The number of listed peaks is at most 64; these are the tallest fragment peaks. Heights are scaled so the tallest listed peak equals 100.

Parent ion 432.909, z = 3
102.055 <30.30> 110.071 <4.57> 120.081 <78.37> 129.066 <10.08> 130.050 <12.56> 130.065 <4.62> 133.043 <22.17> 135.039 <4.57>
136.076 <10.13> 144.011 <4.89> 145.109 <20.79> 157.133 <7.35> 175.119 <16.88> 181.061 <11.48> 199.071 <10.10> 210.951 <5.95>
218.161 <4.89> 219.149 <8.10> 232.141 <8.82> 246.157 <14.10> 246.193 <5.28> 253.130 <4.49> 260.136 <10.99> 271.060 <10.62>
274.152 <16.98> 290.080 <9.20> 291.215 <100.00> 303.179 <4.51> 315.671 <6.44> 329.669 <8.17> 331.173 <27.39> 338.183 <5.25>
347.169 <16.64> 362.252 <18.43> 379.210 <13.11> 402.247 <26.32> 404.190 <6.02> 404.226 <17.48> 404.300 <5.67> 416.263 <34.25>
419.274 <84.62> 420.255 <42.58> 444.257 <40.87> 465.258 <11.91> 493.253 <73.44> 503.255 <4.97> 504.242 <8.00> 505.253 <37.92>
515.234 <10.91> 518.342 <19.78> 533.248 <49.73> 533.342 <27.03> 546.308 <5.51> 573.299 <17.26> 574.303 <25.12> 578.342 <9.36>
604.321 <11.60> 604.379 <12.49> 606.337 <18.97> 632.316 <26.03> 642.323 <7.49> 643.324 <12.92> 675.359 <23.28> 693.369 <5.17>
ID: (itraq4)-DSWVFVGAK(itraq4)
ID confidence: 0.99
PTMs: an iTRAQ 4-plex tag on the N-terminus and an iTRAQ 4-plex tag on K9 | Molecular formula: C56[13C]6H93N13[15N]2O15 | Bonds covered: 8 of 8 | Precursor neutral mass: 1295.705 Da | Stretches of unproven order: none
Ion assignments:
Imm-F 120.08
tag ion 145.11
a1+ 232.14
b1+ 260.14
y1+ 291.22
b2+ 347.17
y2+ 362.25
y3-NH3+ 402.25
y3+ 419.27
a3+ 505.25
b3-H2O+ 515.23
y4+ 518.34
b3+ 533.25
a4+ 604.32
b4+ 632.32

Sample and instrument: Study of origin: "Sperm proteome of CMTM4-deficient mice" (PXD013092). Sample source (organism): Mus musculus. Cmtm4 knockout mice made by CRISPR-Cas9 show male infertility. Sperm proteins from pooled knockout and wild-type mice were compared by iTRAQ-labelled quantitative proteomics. The protease used was trypsin. The spectra were recorded on Q Exactive.